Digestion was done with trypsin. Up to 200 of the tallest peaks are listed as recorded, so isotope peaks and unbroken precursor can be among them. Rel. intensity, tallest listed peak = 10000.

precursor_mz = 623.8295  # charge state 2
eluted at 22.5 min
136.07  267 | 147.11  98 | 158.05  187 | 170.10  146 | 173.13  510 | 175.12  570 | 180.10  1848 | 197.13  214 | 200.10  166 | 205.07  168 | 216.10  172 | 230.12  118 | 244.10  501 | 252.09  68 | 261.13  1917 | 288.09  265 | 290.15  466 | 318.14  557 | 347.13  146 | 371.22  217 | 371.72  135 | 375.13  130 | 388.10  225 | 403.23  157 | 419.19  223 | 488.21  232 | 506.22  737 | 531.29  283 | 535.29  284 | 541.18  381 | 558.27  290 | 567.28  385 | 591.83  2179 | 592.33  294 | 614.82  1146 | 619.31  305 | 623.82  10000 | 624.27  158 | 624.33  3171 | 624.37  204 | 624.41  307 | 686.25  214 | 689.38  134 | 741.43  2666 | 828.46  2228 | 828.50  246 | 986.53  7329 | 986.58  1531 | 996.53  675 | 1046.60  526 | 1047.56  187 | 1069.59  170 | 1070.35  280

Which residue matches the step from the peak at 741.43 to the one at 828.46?
A gap of 87.03 fits serine (S), residue mass 87.03.

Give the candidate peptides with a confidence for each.
IM[+15.9949]GTSPLQIDR (confident)

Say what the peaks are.
175.12 is y1 | 197.13 is b2-CH4SO | 261.13 is b2 | 290.15 is y2 | 318.14 is b3 | 371.22 is y6++ | 371.72 is y6++ isotope | 403.23 is y3 | 419.19 is b4 | 488.21 is b5-H2O | 506.22 is b5 | 531.29 is y4 | 535.29 is y10-CH4SO++ | 558.27 is y10-H2O++ | 567.28 is y10++ | 614.82 is precursor-H2O++ | 623.82 is precursor++ | 624.33 is precursor++ isotope | 741.43 is y6 | 828.46 is y7 | 986.53 is y9

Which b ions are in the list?
b2, b3, b4 and b5.